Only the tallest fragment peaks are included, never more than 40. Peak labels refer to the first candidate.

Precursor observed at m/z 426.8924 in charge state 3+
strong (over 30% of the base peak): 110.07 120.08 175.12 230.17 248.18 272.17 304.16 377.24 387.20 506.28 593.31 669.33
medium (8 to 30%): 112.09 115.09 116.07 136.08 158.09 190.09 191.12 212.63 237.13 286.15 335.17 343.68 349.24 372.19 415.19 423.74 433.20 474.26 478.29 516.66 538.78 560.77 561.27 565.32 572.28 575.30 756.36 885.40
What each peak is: y1 at 175.12 | b2 at 506.28 | whole tag at 230.17 | b1 at 377.24 | y2 at 304.16 | immonium F at 120.08 | y6^2 at 387.20 | b3 at 593.31 | y5-NH3 at 669.33 | y3 at 433.20 | immonium R-NH3 at 112.09 | y5-NH3^2 at 335.17 | a2 at 478.29 | a1 at 349.24 | y6-NH3 at 756.36 | y4-NH3 at 572.28 | y1-NH3 at 158.09 | y5^2 at 343.68 | y7-NH3 at 885.40 | b5^2 at 423.74 | y3-H2O at 415.19 | b3-H2O at 575.30 | a3 at 565.32 | y2-H2O at 286.15
Hits:
1. [TMT6plex]-FESPREER, probability 0.99
Formula: C52[13C]4H88N15[15N]O18
Calculated mass: 1277.6567 Da
Precursor error: -1.0 ppm
Explained intensity: 72%
Cleavages seen: 6 of 7
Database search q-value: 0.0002
Protein match: Starch-binding domain-containing protein 1 (STBD1, A0A9L0RI06)
Protein's organism: Equus caballus
Precursor neutral mass: 1277.655 Da
Order not fixed by the main ion series: P4-R5

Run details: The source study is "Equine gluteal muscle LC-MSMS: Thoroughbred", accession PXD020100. Species of origin: Equus caballus. Conditions of this sample: strain: Thoroughbred; material: gluteus medius muscle; mixed groups: 5 RER-susceptible and 5 control horses in one TMT11 multiplex. The digest was prepared with trypsin. Acquired on Q Exactive HF.